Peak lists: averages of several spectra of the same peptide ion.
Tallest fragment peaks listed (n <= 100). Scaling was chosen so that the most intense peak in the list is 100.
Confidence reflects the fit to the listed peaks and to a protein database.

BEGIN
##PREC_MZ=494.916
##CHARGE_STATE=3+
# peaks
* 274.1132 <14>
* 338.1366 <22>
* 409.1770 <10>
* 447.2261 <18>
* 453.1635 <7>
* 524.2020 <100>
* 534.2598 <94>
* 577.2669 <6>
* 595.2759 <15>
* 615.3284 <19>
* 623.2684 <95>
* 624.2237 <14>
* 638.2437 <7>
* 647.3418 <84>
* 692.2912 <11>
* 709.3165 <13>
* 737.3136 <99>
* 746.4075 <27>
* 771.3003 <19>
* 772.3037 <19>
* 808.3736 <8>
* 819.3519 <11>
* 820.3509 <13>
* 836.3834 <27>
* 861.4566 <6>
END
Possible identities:
- AHEADVNVISWNK | 0.99
Mods: none
Calculated mass: 1481.7263 Da
Matched intensity: 85%
Cleavages seen: 7 of 12
What each peak is:
internal SW	274.1132
internal HEA	338.1366
b4	409.1770
y3	447.2261
internal HEAD	453.1635
b5	524.2020
y4	534.2598
a6	595.2759
b6	623.2684
y5	647.3418
a7	709.3165
b7	737.3136
y6	746.4075
a8	808.3736
b8-NH3	819.3519
b8	836.3834

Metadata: This one is from Zea mays. Fragmentation was done with CID.